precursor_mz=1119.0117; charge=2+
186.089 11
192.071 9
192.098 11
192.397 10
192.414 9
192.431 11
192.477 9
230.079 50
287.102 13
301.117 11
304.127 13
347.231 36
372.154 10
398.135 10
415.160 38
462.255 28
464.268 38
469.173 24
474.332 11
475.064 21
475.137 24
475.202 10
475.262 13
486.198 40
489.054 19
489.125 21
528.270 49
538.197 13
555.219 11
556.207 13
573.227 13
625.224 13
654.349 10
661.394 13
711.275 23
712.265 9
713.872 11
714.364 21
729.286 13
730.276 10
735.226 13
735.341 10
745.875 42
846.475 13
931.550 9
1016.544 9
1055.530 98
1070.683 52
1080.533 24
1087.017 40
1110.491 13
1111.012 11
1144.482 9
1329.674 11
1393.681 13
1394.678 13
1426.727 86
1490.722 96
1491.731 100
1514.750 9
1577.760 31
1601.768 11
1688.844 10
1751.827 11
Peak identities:
m/z 230.079: b2
m/z 287.102: b3
m/z 301.117: int(DGQ)
m/z 347.231: y3
m/z 372.154: int(DGQA)
m/z 398.135: b4-NH3
m/z 415.160: b4
m/z 462.255: y4
m/z 469.173: b5-NH3
m/z 486.198: b5
m/z 555.219: b6-H2O
m/z 556.207: b6-NH3
m/z 573.227: b6
m/z 661.394: y6
m/z 713.872: y14-CH4SO^2+
m/z 729.286: b8-H2O
m/z 730.276: b8-NH3
m/z 745.875: y14^2+
m/z 846.475: y8
m/z 1016.544: y10-CH4SO
m/z 1080.533: y10
m/z 1087.017: p-CH4SO^2+
m/z 1110.491: p-NH3^2+
m/z 1329.674: y13-CH4SO
m/z 1393.681: y13
m/z 1394.678: y13 isotope
m/z 1426.727: y14-CH4SO
m/z 1490.722: y14
m/z 1491.731: y14 isotope
m/z 1577.760: y15
m/z 1751.827: y17
Suggested sequence: NDGQASSSPPSESM[+15.9949]GQAKDSIK
Probability: 99%
Modifications: oxidation on M14
Chemical formula: C88H145N27O39S
Calculated mass: 2235.9914 Da
Precursor mass error: +7.8 ppm
Cleavages seen: 13 of 21
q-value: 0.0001

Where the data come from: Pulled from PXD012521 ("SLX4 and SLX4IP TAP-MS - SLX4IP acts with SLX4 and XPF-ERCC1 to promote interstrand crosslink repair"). Sample organism: Homo sapiens. The sample: strain: HEK293T; material: cells; genotype: stable expression of C-terminal SFB-tagged SLX4IP; treatment: untreated; extract: tandem affinity purification (streptavidin and S-protein beads). Proteins were subjected to digestion with trypsin. Data were collected with HCD fragmentation on Q Exactive.